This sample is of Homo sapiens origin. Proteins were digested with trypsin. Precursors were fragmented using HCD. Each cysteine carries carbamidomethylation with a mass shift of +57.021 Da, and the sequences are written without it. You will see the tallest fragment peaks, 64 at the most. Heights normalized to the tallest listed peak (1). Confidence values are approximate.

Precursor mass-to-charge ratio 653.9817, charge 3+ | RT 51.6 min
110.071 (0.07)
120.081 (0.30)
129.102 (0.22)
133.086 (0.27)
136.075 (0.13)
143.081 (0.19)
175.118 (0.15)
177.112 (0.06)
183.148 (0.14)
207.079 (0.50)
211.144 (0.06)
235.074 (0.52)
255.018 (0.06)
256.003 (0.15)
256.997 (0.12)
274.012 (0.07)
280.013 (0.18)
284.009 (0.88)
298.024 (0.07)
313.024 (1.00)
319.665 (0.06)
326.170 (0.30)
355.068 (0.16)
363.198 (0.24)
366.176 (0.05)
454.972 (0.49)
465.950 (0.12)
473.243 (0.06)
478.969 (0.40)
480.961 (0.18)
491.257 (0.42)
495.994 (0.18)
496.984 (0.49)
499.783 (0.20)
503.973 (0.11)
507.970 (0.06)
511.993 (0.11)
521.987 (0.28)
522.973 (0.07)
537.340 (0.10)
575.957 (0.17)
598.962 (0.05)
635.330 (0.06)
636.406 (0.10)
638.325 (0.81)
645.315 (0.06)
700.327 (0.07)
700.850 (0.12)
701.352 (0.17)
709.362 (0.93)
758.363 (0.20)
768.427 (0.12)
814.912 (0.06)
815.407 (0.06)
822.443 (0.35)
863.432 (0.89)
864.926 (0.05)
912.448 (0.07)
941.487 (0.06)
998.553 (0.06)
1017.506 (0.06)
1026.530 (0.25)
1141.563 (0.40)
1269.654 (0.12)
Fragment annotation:
- Imm-F, 120.081
- y1, 175.118
- internal-PL-CO, 183.148
- a2, 207.079
- internal-PL, 211.144
- b2, 235.074
- y5(2+), 319.665
- internal-PLD, 326.170
- y3, 363.198
- y4-H2O, 473.243
- y4, 491.257
- y15(3+), 575.957
- y11(2+), 635.330
- y5, 638.325
- internal-PLDMKD, 700.327
- y12(2+), 700.850
- y12(2+) iso1, 701.352
- y6, 709.362
- y13(2+), 758.363
- y14(2+), 814.912
- y14(2+) iso1, 815.407
- y7, 822.443
- y15(2+), 863.432
- y9, 1026.530
- y10, 1141.563
- y11, 1269.654
Suggested sequence: M(+15.99)SPLDMKDGFLAFQTSR (confident)
PTMs: oxidation on M1
Calculated mass: 1958.9230 Da
Bond coverage: 13 of 16
Protein match: Trafficking protein particle complex subunit 1 (TRAPPC1, Q9Y5R8)
Taxon: Homo sapiens
Stretches of unproven order: M1-S2, G9-F10, T15-S16